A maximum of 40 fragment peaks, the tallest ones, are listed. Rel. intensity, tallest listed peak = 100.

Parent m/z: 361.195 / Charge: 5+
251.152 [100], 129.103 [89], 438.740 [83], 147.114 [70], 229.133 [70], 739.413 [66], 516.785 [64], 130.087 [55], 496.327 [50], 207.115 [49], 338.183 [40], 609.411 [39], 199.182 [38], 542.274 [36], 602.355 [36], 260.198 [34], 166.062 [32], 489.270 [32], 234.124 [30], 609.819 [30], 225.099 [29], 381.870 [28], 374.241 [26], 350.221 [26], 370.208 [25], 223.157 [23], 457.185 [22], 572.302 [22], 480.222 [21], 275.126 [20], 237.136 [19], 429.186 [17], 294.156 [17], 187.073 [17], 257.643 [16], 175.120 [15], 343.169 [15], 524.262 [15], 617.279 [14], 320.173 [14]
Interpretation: VLHSFGEGVHHLDNLK
Posterior probability: 99%
Competing matches: none found
Mods: none
Molecular formula: C81H124N24O23
Matched intensity: 52%
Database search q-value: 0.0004
Peaks accounted for:
y1-H2O	129.103
y1-NH3	130.087
y1	147.114
y2	260.198
int(GVH)	294.156
int(LHS-H2O)	320.173
int(LHS)	338.183
b3	350.221
y6++	370.208
y3	374.241
y7++	438.740
int(HLDN)	480.222
y4	489.270
y9++	516.785
y10-H2O++	572.302
y5	602.355
y11++	609.819
y6	739.413

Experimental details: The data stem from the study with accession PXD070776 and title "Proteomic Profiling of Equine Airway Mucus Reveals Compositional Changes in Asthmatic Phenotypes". The sample material stems from Equus caballus. Alcian Blue precipitation of mucus from cell-free BALF, resolubilisation, dialysis, FASP with Lys-C/trypsin digestion, C18 StageTip desalting; nano-LC (PepMap C18, 50 cm) on Q Exactive HF, data-dependent top-15, label-free quantification. Sample conditions: material: airway mucus from bronchoalveolar lavage fluid; extract: Alcian Blue precipitated mucus pellet, FASP tryptic digest. The proteins had been digested by trypsin. How were the spectra acquired? On Q Exactive HF, using HCD.